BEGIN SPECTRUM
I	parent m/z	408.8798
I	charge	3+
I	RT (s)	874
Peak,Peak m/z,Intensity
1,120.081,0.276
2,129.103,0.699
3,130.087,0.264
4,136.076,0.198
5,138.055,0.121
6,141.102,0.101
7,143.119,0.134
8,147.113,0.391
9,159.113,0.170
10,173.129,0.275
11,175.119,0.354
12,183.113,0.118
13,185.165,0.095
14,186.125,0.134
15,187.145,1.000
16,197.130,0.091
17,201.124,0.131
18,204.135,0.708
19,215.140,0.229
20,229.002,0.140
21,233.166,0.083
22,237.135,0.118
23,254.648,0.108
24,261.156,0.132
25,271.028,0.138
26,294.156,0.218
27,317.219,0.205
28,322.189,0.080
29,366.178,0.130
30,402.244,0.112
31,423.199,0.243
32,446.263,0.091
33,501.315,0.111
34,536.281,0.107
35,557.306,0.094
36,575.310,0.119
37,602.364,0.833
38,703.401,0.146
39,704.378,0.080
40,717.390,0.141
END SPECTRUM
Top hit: [+57.0215]-VHELNEEIGK (confidence 0.65) / VH[+57.0215]ELNEEIGK (confidence 0.10)
Too few site-determining ions to place the modification firmly.
Matched peaks, taking the likeliest candidate:
* 204.135 = y2
* 129.103 = a1
* 147.113 = y1
* 130.087 = y1-NH3
* 423.199 = b3
* 294.156 = b2
* 317.219 = y3
* 159.113 = y3^2
* 186.125 = y2-H2O
* 575.310 = y5
* 536.281 = b4
* 446.263 = y4

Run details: Derived from Homo sapiens. Experimental condition: strain: HEK293T; material: cell lysate; genotype: empty vector; extract: anti-Flag immunoprecipitation. Digestion enzyme: trypsin. Spectra were recorded on LTQ Orbitrap using HCD fragmentation.